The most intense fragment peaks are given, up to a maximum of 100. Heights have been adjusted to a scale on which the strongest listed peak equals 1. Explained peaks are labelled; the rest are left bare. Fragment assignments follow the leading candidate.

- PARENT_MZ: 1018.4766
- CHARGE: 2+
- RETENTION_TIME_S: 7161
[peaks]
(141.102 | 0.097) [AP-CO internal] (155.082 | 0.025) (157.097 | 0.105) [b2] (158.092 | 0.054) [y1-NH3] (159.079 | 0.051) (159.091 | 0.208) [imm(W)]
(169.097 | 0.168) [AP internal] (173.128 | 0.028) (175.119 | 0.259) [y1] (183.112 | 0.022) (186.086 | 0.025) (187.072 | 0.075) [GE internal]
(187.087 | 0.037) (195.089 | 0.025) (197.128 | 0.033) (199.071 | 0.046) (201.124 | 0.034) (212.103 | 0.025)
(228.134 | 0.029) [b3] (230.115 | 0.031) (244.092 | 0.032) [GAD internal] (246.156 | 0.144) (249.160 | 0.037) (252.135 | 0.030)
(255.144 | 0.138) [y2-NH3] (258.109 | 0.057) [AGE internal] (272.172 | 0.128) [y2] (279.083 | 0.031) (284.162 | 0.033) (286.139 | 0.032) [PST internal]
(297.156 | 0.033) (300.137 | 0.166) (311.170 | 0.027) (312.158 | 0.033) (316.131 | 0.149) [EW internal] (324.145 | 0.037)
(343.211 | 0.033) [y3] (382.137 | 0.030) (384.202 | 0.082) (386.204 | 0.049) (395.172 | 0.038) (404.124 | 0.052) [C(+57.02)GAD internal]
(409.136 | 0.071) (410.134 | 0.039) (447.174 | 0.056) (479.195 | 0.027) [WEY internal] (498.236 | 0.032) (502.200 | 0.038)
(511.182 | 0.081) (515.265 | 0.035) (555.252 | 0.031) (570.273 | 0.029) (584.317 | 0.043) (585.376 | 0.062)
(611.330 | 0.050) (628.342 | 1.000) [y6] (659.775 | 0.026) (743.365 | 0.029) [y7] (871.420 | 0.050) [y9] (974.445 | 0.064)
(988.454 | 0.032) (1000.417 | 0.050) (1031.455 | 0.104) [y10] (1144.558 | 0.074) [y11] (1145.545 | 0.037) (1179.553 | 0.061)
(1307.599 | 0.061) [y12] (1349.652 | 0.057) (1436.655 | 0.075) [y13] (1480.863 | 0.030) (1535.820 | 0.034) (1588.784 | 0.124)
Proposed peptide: GVAGEWEYIC(+57.02)GADPSTAPR (prob. 90%)
Mods: carbamidomethylation on C10 | Molecular formula: C88H130N24O30S | Theoretical neutral mass: 2034.9105 Da | Mass error: +13.8 ppm | Explained intensity: 58% | Bonds covered: 12 of 18 | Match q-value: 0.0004 | Taxon: Chlamydomonas reinhardtii | Neutral mass: 2034.939 Da | Residues whose order the peaks leave open: G1-V2, G4-W6, G11-A12, P14-T16

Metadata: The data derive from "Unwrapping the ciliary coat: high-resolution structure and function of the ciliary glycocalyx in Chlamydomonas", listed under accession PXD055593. The material is from Chlamydomonas reinhardtii. Recorded for this sample: strain: M32; genotype: wild type; material: isolated cilia. Digested with trypsin. Fragmentation by HCD; spectra measured on Q Exactive HF.